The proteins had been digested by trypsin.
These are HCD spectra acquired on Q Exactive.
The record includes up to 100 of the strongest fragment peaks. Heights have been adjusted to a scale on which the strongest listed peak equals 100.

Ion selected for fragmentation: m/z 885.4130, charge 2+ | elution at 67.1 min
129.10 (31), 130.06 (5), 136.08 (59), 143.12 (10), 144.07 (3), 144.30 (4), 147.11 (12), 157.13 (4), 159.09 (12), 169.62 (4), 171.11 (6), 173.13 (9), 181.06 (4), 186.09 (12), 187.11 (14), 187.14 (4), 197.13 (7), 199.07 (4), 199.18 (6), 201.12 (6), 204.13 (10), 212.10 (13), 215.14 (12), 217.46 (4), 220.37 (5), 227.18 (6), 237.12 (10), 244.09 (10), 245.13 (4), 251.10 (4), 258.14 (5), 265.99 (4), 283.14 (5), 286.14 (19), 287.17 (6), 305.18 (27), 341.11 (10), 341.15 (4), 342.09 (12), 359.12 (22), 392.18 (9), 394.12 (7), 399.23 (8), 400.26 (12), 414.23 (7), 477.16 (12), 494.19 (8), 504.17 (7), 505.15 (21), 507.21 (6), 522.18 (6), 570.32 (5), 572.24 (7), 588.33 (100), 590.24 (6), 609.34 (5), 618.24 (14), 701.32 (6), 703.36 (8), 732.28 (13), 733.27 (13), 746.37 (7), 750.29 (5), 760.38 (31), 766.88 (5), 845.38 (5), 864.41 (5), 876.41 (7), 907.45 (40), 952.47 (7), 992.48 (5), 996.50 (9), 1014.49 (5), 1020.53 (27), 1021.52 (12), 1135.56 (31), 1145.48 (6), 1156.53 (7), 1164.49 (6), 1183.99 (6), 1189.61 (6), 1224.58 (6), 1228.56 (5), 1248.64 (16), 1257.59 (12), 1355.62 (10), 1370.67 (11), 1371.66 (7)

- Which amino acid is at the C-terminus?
  Lysine (K).

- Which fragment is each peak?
  129.10 -> y1-H2O; 136.08 -> imm(Y); 147.11 -> y1; 173.13 -> int VT-CO; 187.11 -> y2-NH3; 201.12 -> int VT; 204.13 -> y2; 244.09 -> b2; 258.14 -> int VTG; 287.17 -> y3-H2O; 305.18 -> y3; 341.11 -> b3-H2O; 342.09 -> b3-NH3; 359.12 -> b3; 392.18 -> int DYL; 394.12 -> int DDY; 494.19 -> a4; 504.17 -> b4-H2O; 505.15 -> b4-NH3; 507.21 -> int DDYL; 522.18 -> b4; 570.32 -> y6-H2O; 588.33 -> y6; 618.24 -> b5-NH3; 703.36 -> y7; 732.28 -> b6-H2O; 733.27 -> b6-NH3; 750.29 -> b6; 760.38 -> y8; 845.38 -> b7-H2O; 876.41 -> prec-H2O^2; 907.45 -> y9; 1020.53 -> y10; 1135.56 -> y11; 1164.49 -> b10-H2O; 1248.64 -> y12

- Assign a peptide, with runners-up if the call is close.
  1. QDDYLDLFGDPSVTGK [99%]

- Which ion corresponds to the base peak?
  The annotation at m/z 588.33 is y6, which stands for the last 6 residues (PSVTGK), charge 1+.

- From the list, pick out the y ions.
  y1, y2, y3, y6, y7, y8, y9, y10, y11 and y12.